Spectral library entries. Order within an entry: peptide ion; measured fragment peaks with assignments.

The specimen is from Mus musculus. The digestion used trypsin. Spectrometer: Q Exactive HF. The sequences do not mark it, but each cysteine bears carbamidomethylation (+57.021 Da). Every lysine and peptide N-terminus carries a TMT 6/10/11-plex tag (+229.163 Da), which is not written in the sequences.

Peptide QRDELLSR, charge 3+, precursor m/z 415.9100
102.06	20	immonium E
110.07	45	?
112.09	20	immonium R-NH3
115.09	18	?
116.07	18	?
120.08	7	?
136.08	26	?
143.12	13	?
148.08	11	?
158.09	26	y1-NH3
171.08	7	?
173.15	8	?
175.12	71	y1
176.16	10	?
187.14	8	?
188.16	7	?
201.12	10	?
205.10	11	?
211.18	7	?
230.17	100	intact tag
245.12	18	y2-NH3
247.20	7	?
250.12	8	?
253.19	10	?
262.15	18	y2
266.67	6	?
272.17	7	?
273.21	7	?
279.19	12	?
280.12	8	?
287.19	8	?
289.21	25	?
299.19	6	?
315.18	19	b3^2+
317.20	97	?
328.65	7	?
330.23	7	a1
331.22	8	?
343.25	14	?
344.21	7	?
345.22	7	?
358.23	20	b1
359.21	6	?
365.71	17	?
375.24	20	y3
375.26	8	?
376.28	33	?
379.70	27	b4^2+
388.24	8	?
388.28	27	?
422.18	8	?
422.25	9	?
429.30	6	?
436.25	6	b5^2+
442.32	21	?
457.30	7	?
488.32	15	y4
559.24	7	?
604.32	14	?
612.33	21	b3-NH3
617.36	12	y5
656.30	13	?
732.39	8	y6
741.37	9	b4-NH3
Probability: 0.99